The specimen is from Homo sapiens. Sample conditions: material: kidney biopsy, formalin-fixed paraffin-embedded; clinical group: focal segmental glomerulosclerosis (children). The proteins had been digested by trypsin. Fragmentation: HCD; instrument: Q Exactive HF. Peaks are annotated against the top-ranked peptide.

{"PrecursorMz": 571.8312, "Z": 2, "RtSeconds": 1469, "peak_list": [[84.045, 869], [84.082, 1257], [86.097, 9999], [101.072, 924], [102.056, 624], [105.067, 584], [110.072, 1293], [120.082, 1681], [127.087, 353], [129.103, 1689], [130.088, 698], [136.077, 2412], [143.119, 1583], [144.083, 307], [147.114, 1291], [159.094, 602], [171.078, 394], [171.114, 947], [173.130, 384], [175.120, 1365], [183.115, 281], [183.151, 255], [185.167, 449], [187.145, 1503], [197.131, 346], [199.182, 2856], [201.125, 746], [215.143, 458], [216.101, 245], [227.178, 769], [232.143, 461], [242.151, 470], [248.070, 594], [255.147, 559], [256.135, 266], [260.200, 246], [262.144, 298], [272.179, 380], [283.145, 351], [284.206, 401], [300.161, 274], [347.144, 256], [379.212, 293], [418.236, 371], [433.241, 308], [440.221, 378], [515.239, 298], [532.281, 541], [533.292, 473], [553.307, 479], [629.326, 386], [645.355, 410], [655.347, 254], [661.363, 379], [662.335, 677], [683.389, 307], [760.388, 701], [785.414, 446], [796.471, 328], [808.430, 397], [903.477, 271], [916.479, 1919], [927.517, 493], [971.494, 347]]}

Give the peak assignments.
86.097 (imm. L/I), 199.182 (a2), 916.479 (y8), 129.103 (y1-H2O), 147.114 (y1), 84.082 (imm. K-NH3), 227.178 (b2), 760.388 (y6), 130.088 (y1-NH3), 532.281 (y4), 645.355 (y5), 418.236 (y3), 515.239 (y4-NH3), 262.144 (y2)

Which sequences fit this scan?
IIGVDINK[Formyl]DK
P(correct): 90%

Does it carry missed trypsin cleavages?
The peptide contains none.

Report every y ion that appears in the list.
y1, y2, y3, y4, y5, y6 and y8.

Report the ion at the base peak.
Assignment for m/z 86.097: imm. L/I, i.e. the immonium ion of leucine or isoleucine.

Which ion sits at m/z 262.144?
m/z 262.144 represents y2, namely the last 2 residues (DK), charge 1+.